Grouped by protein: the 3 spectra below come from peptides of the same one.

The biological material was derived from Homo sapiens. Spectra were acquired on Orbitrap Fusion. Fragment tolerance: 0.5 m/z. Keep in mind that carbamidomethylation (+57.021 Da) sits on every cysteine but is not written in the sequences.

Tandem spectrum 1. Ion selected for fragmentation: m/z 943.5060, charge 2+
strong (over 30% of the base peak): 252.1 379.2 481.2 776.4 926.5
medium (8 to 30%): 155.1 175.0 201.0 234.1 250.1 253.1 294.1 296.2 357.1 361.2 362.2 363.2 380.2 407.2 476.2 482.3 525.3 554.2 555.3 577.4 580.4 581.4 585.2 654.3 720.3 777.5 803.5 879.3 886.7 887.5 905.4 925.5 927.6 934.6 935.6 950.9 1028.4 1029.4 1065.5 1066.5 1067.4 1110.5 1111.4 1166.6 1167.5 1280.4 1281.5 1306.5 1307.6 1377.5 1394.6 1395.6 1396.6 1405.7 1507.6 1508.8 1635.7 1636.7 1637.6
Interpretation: IK[+8.0142]ELNNTCEPVVTQPK[+8.0142]
Certainty: 99%
Competing matches: -
Peak labels: 155.1 [y1], 252.1 [y2], 380.2 [y3], 481.2 [y4], 580.4 [y5], 776.4 [y7], 905.4 [y8], 1065.5 [y9], 1166.6 [y10], 1280.4 [y11], 1394.6 [y12], 1636.7 [y14], 250.1 [b2], 379.2 [b3], 720.3 [b6], 1110.5 [b9], 1306.5 [b11], 1405.7 [b12], 234.1 [y2-H2O], 363.2 [y3-NH3], 361.2 [b3-H2O], 362.2 [y3-H2O or b3-NH3], 934.6 [prec-H2O++], 482.3 [y4 isotope], 581.4 [y5 isotope], 777.5 [y7 isotope], 1066.5 [y9 isotope], 1111.4 [b9 isotope], 1167.5 [y10 isotope], 1281.5 [y11 isotope], 1307.6 [b11 isotope], 1395.6 [y12 isotope], 1637.6 [y14 isotope]

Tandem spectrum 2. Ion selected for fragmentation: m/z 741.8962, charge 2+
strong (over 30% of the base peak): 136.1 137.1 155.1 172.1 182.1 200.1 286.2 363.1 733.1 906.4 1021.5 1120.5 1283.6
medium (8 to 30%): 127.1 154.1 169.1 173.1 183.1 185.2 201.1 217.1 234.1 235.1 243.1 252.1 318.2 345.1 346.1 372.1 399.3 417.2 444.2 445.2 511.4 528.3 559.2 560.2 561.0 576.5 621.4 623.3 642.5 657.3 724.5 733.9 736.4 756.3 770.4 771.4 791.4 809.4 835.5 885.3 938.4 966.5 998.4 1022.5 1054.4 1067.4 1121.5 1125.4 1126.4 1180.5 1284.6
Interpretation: QAYVDK[+8.0142]LEELMK[+8.0142]
Certainty: 99%
Competing matches: -
Peak labels: 155.1 [y1], 286.2 [y2], 399.3 [y3], 528.3 [y4], 657.3 [y5], 770.4 [y6], 906.4 [y7], 1021.5 [y8], 511.4 [y8++], 1120.5 [y9], 561.0 [y9++], 1283.6 [y10], 642.5 [y10++], 200.1 [b2], 363.1 [b3], 137.1 [y1-H2O], 182.1 [b2-H2O], 345.1 [b3-H2O], 444.2 [b4-H2O], 445.2 [b4-NH3], 559.2 [b5-H2O], 809.4 [b7-NH3], 938.4 [b8-NH3], 1067.4 [b9-NH3], 1180.5 [b10-NH3], 172.1 [a2], 733.1 [prec-H2O++], 136.1 [imm(Y)], 771.4 [y6 isotope], 1022.5 [y8 isotope], 1121.5 [y9 isotope], 1284.6 [y10 isotope]

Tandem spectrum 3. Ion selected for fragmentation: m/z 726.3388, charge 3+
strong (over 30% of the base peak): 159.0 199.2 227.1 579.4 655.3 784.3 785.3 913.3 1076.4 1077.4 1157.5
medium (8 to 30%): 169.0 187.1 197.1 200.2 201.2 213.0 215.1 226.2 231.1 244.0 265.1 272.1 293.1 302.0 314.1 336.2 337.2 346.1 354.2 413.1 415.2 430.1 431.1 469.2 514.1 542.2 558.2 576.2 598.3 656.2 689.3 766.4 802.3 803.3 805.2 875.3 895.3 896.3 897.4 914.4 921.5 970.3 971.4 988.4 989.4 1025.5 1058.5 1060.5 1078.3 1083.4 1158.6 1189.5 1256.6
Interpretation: LLTETEDWLYEEGEDQAK[+8.0142]
Certainty: 99%
Competing matches: -
Peak labels: 226.2 [y2], 354.2 [y3], 469.2 [y4], 598.3 [y5], 655.3 [y6], 784.3 [y7], 913.3 [y8], 1076.4 [y9], 1189.5 [y10], 227.1 [b2], 558.2 [b5], 802.3 [b7], 988.4 [b8], 895.3 [y8-H2O], 970.3 [b8-H2O], 542.2 [b9-H2O++], 199.2 [a2], 159.0 [imm(W)], 656.2 [y6 isotope], 785.3 [y7 isotope], 914.4 [y8 isotope], 971.4 [b8-H2O isotope], 989.4 [b8 isotope], 1077.4 [y9 isotope]

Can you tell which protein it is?
Heat shock protein 105 kDa (HSPH1, Q92598).

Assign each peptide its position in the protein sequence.
LLTETEDWLYEEGEDQAK (668-685), QAYVDKLEELMK (686-697), IKELNNTCEPVVTQPK (789-804).

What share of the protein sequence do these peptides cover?
The sequence coverage is 46 of 858 residues, equal to 5%.